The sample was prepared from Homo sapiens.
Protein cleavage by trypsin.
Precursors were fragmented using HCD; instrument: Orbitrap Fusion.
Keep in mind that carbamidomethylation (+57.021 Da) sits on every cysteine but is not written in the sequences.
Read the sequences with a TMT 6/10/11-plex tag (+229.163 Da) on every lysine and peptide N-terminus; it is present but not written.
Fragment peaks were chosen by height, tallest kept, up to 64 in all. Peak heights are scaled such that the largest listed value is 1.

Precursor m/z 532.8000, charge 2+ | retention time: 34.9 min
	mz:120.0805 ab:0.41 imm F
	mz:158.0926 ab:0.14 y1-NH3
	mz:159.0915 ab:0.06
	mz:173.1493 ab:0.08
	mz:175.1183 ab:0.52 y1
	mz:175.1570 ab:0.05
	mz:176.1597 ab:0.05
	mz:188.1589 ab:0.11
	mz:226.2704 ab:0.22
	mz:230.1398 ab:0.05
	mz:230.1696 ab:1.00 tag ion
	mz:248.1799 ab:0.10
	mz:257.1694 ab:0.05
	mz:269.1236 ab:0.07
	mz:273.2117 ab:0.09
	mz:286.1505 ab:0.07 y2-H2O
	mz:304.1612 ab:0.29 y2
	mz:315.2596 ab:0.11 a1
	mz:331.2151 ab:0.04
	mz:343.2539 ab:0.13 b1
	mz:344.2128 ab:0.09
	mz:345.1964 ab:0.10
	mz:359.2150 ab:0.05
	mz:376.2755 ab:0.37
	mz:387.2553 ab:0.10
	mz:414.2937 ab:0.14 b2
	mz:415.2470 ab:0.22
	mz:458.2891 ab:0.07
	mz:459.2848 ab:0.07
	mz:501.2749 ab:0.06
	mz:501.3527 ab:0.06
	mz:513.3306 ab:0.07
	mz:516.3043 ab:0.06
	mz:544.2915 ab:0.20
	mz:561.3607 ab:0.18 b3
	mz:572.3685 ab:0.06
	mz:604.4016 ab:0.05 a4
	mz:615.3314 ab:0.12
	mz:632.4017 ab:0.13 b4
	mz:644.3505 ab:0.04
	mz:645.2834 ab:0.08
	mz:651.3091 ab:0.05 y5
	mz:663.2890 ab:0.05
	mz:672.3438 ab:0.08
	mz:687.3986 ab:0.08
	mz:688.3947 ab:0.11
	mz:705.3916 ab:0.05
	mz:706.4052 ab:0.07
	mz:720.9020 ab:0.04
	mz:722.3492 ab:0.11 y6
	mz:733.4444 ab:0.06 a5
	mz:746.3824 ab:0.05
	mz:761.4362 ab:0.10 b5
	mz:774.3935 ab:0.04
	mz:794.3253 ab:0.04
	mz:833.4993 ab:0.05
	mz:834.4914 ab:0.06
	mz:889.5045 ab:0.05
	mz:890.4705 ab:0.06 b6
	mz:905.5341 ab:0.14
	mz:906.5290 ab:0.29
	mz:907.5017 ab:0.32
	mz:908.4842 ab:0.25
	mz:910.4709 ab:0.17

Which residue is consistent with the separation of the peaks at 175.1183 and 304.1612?
Difference 129.0429, in line with glutamate (E) (residue mass 129.0426).

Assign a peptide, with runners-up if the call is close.
LAFAEER (0.98)

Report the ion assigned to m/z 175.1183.
The peak at m/z 175.1183 is y1: the last residue (R), charge 1+.

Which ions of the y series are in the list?
y1, y2, y5 and y6.

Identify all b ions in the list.
b1, b2, b3, b4, b5 and b6.

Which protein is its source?
Centromere protein F (CENPF, P49454), residues 1089 to 1095.